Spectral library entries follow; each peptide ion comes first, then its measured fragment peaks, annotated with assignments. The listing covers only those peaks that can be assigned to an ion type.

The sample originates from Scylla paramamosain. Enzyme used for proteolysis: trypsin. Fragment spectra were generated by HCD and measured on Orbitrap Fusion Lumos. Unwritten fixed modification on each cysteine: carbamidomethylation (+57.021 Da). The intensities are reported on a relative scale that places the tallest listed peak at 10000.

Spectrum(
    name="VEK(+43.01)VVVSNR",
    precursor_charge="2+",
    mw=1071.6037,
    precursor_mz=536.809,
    msms=[(102.055,549,"E immonium"),(158.092,753,"y1-NH3+"),(175.119,2639,"y1+"),(199.144,652,"internal VV"),(201.123,3342,"a2+"),(229.118,2407,"b2+"),(272.135,1167,"y2-NH3+"),(359.167,1048,"y3-NH3+"),(376.194,2576,"y3+"),(383.192,999,"b3-NH3+"),(400.219,1682,"b3+"),(475.262,4827,"y4+"),(574.330,10000,"y5+"),(673.398,8105,"y6+"),(827.472,3032,"y7-NH3+"),(844.499,1429,"y7+"),(956.515,1188,"y8-NH3+")]
)
Reliability: probable, 90%

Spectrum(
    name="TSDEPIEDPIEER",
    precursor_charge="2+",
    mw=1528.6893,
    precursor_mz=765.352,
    msms=[(161.092,1263,"a2+"),(171.076,1428,"b2-H2O+"),(175.119,3145,"y1+"),(189.087,965,"b2+"),(286.103,2312,"b3-H2O+"),(304.114,1490,"b3+"),(304.162,2418,"y2+"),(340.186,862,"internal EPI"),(455.212,654,"internal DEPI"),(643.340,10000,"y5+"),(887.411,928,"y7+"),(1097.547,1332,"y9+")]
)
Reliability: secure, 99%

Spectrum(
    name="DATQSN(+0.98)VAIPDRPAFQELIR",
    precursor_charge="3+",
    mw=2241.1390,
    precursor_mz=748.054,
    msms=[(101.071,2017,"Q immonium"),(120.081,2664,"F immonium"),(159.076,8726,"a2+"),(175.119,10000,"y1+"),(187.071,5771,"b2+"),(187.108,2275,"internal N(+0.98)V-CO"),(212.103,2242,"internal TQ-H2O"),(215.103,1689,"internal N(+0.98)V"),(230.114,4556,"internal TQ"),(270.108,4099,"b3-H2O+"),(271.177,1792,"y2-NH3+"),(286.140,1752,"internal N(+0.98)VA"),(288.119,2064,"b3+"),(301.150,2399,"internal ATQ"),(369.189,2151,"internal PDR"),(401.287,3660,"y3+"),(565.327,8257,"y9++"),(671.366,6870,"y11++"),(671.866,7100,"y11++ iso1"),(763.427,5215,"y13++"),(763.927,7622,"y13++ iso1"),(812.961,7490,"y14++"),(870.478,3862,"y15++"),(913.994,7100,"y16++"),(973.546,8149,"y8+"),(1324.701,5786,"y11-NH3+")]
)
Reliability: secure, 99%